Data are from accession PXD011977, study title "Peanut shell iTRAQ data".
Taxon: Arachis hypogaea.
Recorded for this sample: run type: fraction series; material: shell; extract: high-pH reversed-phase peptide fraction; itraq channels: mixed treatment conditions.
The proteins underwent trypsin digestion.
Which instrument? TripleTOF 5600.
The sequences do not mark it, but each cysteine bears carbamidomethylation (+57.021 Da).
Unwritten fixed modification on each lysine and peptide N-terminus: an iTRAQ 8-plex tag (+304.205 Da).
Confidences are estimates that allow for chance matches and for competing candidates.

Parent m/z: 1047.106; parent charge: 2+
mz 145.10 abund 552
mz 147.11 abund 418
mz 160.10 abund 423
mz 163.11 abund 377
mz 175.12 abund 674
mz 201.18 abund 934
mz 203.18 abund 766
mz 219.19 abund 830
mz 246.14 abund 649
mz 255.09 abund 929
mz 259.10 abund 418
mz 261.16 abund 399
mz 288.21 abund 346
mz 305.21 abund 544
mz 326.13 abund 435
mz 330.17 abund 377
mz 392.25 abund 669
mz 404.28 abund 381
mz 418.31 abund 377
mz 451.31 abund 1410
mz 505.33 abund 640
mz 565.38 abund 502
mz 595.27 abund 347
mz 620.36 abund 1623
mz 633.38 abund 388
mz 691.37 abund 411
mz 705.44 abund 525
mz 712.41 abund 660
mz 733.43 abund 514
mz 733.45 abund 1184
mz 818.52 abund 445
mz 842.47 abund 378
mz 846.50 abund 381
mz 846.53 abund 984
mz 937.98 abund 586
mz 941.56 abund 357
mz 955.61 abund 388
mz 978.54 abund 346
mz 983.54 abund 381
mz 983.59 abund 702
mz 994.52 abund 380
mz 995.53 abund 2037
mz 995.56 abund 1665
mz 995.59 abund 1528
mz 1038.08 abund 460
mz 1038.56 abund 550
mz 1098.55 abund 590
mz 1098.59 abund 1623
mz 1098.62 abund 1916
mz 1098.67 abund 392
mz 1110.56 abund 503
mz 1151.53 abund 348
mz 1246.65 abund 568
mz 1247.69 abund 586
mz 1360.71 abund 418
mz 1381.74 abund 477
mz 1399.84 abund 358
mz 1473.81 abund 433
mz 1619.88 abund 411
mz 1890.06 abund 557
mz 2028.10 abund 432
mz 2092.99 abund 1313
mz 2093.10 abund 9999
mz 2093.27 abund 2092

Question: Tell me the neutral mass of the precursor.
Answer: That works out to 2092.197 Da: (m/z − 1.00728) × 2.

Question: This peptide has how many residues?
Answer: Its length is 12 residues.

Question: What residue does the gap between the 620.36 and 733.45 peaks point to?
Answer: The two peaks differ by 113.09; this matches leucine or isoleucine (L/I), residue mass 113.08.

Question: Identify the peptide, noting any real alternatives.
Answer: SLDILHDPWFNK
Conf.: 0.99
Other contenders: none found

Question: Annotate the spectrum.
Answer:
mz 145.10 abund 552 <unknown>
mz 147.11 abund 418 <unknown>
mz 160.10 abund 423 <unknown>
mz 163.11 abund 377 <unknown>
mz 175.12 abund 674 <unknown>
mz 201.18 abund 934 <unknown>
mz 203.18 abund 766 <unknown>
mz 219.19 abund 830 <unknown>
mz 246.14 abund 649 <unknown>
mz 255.09 abund 929 <unknown>
mz 259.10 abund 418 <unknown>
mz 261.16 abund 399 <unknown>
mz 288.21 abund 346 <unknown>
mz 305.21 abund 544 <unknown>
mz 326.13 abund 435 <unknown>
mz 330.17 abund 377 <unknown>
mz 392.25 abund 669 <b1>
mz 404.28 abund 381 <unknown>
mz 418.31 abund 377 <unknown>
mz 451.31 abund 1410 <y1>
mz 505.33 abund 640 <b2>
mz 565.38 abund 502 <unknown>
mz 595.27 abund 347 <unknown>
mz 620.36 abund 1623 <b3>
mz 633.38 abund 388 <unknown>
mz 691.37 abund 411 <b9^2>
mz 705.44 abund 525 <a4>
mz 712.41 abund 660 <unknown>
mz 733.43 abund 514 <unknown>
mz 733.45 abund 1184 <b4>
mz 818.52 abund 445 <unknown>
mz 842.47 abund 378 <y11-H2O^2>
mz 846.50 abund 381 <unknown>
mz 846.53 abund 984 <b5>
mz 937.98 abund 586 <unknown>
mz 941.56 abund 357 <unknown>
mz 955.61 abund 388 <unknown>
mz 978.54 abund 346 <y5-NH3>
mz 983.54 abund 381 <unknown>
mz 983.59 abund 702 <b6>
mz 994.52 abund 380 <unknown>
mz 995.53 abund 2037 <unknown>
mz 995.56 abund 1665 <y5>
mz 995.59 abund 1528 <unknown>
mz 1038.08 abund 460 <precursor-H2O^2>
mz 1038.56 abund 550 <precursor-NH3^2>
mz 1098.55 abund 590 <unknown>
mz 1098.59 abund 1623 <unknown>
mz 1098.62 abund 1916 <b7>
mz 1098.67 abund 392 <unknown>
mz 1110.56 abund 503 <unknown>
mz 1151.53 abund 348 <unknown>
mz 1246.65 abund 568 <unknown>
mz 1247.69 abund 586 <unknown>
mz 1360.71 abund 418 <y8>
mz 1381.74 abund 477 <b9>
mz 1399.84 abund 358 <unknown>
mz 1473.81 abund 433 <y9>
mz 1619.88 abund 411 <unknown>
mz 1890.06 abund 557 <unknown>
mz 2028.10 abund 432 <unknown>
mz 2092.99 abund 1313 <unknown>
mz 2093.10 abund 9999 <unknown>
mz 2093.27 abund 2092 <unknown>